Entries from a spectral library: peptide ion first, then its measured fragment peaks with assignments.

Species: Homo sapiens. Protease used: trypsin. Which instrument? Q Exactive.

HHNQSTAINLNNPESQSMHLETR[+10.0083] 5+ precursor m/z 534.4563
[185.128,0.30] (y1)
[187.108,0.33]
[195.090,0.15] (b3^2)
[199.108,0.37] (y3-H2O^2)
[200.139,0.24] (int IN-CO)
[203.601,0.33]
[216.098,0.13] (int QS)
[220.064,0.11]
[227.103,0.32] (int PE)
[228.134,0.42] (int IN)
[245.120,0.28]
[258.098,0.19]
[259.118,0.40] (b4^2)
[275.125,0.55] (b2)
[280.123,0.14]
[285.117,0.13]
[286.175,1.00] (y2)
[293.628,0.21] (b5-H2O^2)
[296.070,0.39]
[299.170,0.09] (int AIN)
[302.633,0.16] (b5^2)
[304.041,0.11]
[307.093,0.14]
[314.082,0.13]
[314.135,0.10] (int PES)
[325.151,0.09]
[333.184,0.23] (y5^2)
[335.146,0.43]
[344.152,0.57] (b6-H2O^2)
[353.156,0.18] (b6^2)
[370.665,0.10]
[371.158,0.44] (b3-H2O)
[379.670,0.64] (b7-H2O^2)
[388.675,0.46] (b7^2)
[415.217,0.38] (y3)
[425.113,0.13]
[442.214,0.42]
[445.219,0.17] (b8^2)
[468.876,0.11]
[497.740,0.11] (y8-NH3^2)
[502.239,0.34] (b9^2)
[517.226,0.20] (b4)
[528.302,0.54] (y4)
[549.765,0.39] (y9^2)
[558.782,0.12] (b10^2)
[605.281,0.23] (y10-H2O^2)
[614.287,0.16] (y10^2)
[644.801,0.18]
[653.808,0.11] (y11-H2O^2)
[662.812,0.60] (y11^2)
[665.360,0.62] (y5)
[687.298,0.14] (b6-H2O)
[758.333,0.17] (b7-H2O)
[759.325,0.13]
[776.344,0.58] (b7)
[796.400,0.28] (y6)
[854.406,0.21]
[883.433,0.53] (y7)
[889.434,0.19] (b8)
[1003.474,0.18] (b9)
[1011.498,0.16] (y8)
[1098.525,0.52] (y9)
[1227.561,0.16] (y10)
[1324.627,0.09] (y11)
Reliability: secure